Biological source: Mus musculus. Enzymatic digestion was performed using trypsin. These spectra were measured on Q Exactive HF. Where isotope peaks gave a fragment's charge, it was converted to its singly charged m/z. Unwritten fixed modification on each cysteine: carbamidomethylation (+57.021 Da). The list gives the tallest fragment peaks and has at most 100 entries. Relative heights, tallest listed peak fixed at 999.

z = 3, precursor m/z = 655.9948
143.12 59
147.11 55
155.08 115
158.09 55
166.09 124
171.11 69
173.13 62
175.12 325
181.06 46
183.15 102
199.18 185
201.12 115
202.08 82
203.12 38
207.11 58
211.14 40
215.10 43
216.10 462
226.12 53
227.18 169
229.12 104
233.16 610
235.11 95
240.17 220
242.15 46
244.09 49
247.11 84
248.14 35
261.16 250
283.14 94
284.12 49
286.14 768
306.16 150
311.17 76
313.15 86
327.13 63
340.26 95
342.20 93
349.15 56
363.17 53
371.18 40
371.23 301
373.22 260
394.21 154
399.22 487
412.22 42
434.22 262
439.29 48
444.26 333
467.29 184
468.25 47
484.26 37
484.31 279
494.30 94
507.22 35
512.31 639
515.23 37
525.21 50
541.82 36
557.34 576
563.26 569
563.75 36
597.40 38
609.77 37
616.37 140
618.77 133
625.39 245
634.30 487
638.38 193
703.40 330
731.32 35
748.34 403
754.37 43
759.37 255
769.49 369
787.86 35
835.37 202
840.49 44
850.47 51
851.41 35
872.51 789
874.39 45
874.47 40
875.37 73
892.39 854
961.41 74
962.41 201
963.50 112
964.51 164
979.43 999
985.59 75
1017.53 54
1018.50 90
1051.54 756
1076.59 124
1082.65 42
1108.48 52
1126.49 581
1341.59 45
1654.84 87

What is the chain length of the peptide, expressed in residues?
Its length is 18 residues.

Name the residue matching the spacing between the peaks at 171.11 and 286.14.
The spacing comes out at 115.03. That corresponds to aspartate (D), residue mass 115.03.

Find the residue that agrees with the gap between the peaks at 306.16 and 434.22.
The difference is 128.06, which corresponds to glutamine (Q), residue mass 128.06.

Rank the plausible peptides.
LGDLLISQFSGSNAEQMR [almost certain, 99%]

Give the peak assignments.
y1 at 175.12, y2 at 306.16, y3 at 434.22, y4 at 563.26, y5 at 634.30, y6 at 748.34, y7 at 835.37, y8 at 892.39, y9 at 979.43, y10 at 1126.49, y10^2+ at 563.75, y12 at 1341.59, b2 at 171.11, b3 at 286.14, b4 at 399.22, b5 at 512.31, b6 at 625.39, b8 at 840.49, y1-NH3 at 158.09, y6-NH3 at 731.32, y8-H2O at 874.39, y8-NH3 at 875.37, y9-H2O at 961.41, y9-NH3 at 962.41, y10-H2O at 1108.48, y11-H2O^2+ at 618.77, b5-H2O at 494.30, a2 at 143.12, a4 at 371.23, a5 at 484.31, a6 at 597.40, IS-CO internal at 173.13, LL-CO internal at 199.18, IS internal at 201.12, SN internal at 202.08, FS-CO internal at 207.11, SQ internal at 216.10, LL internal at 227.18, DL internal at 229.12, FS internal at 235.11, LLI internal at 340.26, DLL internal at 342.20, SQF internal at 363.17